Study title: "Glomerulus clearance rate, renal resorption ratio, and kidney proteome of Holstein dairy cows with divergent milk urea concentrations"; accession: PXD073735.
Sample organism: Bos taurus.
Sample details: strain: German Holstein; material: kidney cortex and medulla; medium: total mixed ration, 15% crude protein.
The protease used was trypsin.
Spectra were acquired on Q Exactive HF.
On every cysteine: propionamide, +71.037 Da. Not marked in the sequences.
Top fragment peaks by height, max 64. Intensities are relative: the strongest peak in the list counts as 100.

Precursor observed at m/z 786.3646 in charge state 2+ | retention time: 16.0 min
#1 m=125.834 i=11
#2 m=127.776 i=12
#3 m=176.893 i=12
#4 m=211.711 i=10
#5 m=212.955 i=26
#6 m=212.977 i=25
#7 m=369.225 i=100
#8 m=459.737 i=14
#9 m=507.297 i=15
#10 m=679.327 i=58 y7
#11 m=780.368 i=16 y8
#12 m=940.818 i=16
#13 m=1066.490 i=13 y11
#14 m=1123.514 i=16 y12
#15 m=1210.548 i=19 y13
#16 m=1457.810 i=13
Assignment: TLM(+15.99)SGSQATPSSSSSK - probable, 90%
Chemical formula: C61H106N18O28S
Error: +0.1 ppm
Intensity explained: 33%
Bond coverage: 5 of 15
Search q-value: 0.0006
Species: Bos taurus
Precursor neutral mass: 1570.715 Da
Residues the ladder does not order: T1-M3, S6-A8, P10-K16